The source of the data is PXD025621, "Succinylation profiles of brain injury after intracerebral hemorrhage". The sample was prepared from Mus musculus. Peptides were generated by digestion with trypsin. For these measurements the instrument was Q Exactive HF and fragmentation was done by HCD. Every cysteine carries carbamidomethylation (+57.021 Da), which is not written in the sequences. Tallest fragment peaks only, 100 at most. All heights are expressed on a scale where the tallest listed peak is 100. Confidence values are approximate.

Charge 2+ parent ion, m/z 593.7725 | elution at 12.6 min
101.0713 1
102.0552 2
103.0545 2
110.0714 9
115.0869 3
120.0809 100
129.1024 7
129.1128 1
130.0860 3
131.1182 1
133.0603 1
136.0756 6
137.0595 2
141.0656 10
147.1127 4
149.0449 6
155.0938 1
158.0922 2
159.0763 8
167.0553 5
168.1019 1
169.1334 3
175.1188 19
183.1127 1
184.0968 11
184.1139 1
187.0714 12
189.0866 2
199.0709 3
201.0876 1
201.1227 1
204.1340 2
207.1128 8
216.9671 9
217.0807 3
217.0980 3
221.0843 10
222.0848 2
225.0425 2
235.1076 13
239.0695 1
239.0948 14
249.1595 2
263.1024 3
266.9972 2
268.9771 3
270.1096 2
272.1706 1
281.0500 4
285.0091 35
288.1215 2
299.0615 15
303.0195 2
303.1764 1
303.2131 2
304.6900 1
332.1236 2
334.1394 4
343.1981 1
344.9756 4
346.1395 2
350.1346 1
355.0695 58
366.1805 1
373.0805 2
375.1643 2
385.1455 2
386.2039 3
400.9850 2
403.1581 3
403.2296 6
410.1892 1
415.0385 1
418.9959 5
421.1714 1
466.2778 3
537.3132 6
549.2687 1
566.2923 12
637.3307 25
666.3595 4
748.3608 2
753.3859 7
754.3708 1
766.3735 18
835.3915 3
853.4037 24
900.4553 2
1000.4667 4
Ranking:
1. ADFSEAYK[Succinyl]R (99%)
Modified residues: succinylation on K8
Elemental formula: C52H75N13O19
Precursor error: +0.2 ppm
Matched intensity: 50%
Bonds covered: 7 of 8
Source protein: 2',3'-cyclic-nucleotide 3'-phosphodiesterase (Cnp, P16330)
Protein positions: 94-102
Species: Mus musculus
Neutral mass: 1185.530 Da
Ion assignments:
120.0809 Imm-F
637.3307 y4
853.4037 y6
175.1188 y1
766.3735 y5
235.1076 int FS
187.0714 b2
566.2923 y3
207.1128 int FS-CO
159.0763 a2
136.0756 Imm-Y
403.2296 y2
334.1394 b3
1000.4667 y7
217.0980 int FS-H2O
403.1581 b4-H2O
217.0807 int SE
386.2039 y2-NH3
199.0709 int SE-H2O
263.1024 int DF
835.3915 y6-H2O
102.0552 Imm-E
332.1236 int DFS-H2O
748.3608 y5-H2O
189.0866 int SE-CO
158.0922 y1-NH3
549.2687 y3-NH3
350.1346 int DFS
421.1714 b4
201.0876 int EA
129.1128 Imm-R